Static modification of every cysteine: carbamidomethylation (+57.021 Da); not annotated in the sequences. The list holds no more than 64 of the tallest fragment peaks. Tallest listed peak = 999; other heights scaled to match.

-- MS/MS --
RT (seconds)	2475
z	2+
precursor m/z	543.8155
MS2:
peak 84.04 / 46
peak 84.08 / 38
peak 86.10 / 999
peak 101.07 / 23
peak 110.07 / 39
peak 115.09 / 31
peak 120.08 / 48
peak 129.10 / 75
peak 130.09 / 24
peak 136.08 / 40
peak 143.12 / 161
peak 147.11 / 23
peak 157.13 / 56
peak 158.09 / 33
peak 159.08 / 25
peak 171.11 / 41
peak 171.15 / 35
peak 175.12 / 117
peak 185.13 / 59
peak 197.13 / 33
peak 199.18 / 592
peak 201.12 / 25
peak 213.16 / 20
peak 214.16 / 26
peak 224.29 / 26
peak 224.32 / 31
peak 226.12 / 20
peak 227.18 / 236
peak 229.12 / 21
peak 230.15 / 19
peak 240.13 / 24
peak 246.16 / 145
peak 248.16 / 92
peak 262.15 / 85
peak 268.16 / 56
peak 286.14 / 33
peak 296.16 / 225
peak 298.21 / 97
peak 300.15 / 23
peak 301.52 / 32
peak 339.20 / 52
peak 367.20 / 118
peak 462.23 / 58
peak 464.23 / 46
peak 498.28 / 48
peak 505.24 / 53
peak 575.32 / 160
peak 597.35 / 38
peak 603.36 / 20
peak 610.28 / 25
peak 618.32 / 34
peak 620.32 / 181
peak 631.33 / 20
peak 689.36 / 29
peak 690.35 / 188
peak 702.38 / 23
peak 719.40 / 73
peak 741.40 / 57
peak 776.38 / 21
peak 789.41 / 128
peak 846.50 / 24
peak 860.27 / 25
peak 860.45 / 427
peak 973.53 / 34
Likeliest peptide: IIAVDLAESR
Est. probability: 0.90
Mods: none
Elemental formula: C47H83N13O16
Mass error: +7.7 ppm
Precursor neutral mass: 1085.616 Da
Stretches of unproven order: A7-E8
Matched peaks:
ion	m/z
immonium E-H2O	84.04
immonium L/I	86.10
int. AV-CO	143.12
int. IA-CO	157.13
y1-NH3+	158.09
int. AV	171.11
y1+	175.12
int. IA	185.13
a2+	199.18
int. DL-CO	201.12
b2+	227.18
int. DL	229.12
y2+	262.15
int. AVD	286.14
b3+	298.21
int. DLA	300.15
y4+	462.23
y5+	575.32
y6+	690.35
y7+	789.41
y8+	860.45
y9+	973.53

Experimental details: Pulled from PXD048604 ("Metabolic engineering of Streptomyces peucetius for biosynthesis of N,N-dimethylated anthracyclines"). Source species: Streptomyces peucetius subsp. caesius. The industrial Streptomyces peucetius strain G001 was engineered with aclarubicin and rhodomycin pathway genes and a dnrS deletion to produce N,N-dimethylated anthracyclines. Label-free quantitative proteomics of the engineered strain MAG304, grown in E1 medium and harvested after 2, 3 or 4 days, was used to check whether the P450 DoxA is abundant enough. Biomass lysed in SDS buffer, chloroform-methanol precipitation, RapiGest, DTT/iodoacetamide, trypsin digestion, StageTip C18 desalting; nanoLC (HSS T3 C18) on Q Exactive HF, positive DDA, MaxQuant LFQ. Digestion of the proteins employed trypsin. Instrument: Q Exactive HF; fragmentation: HCD.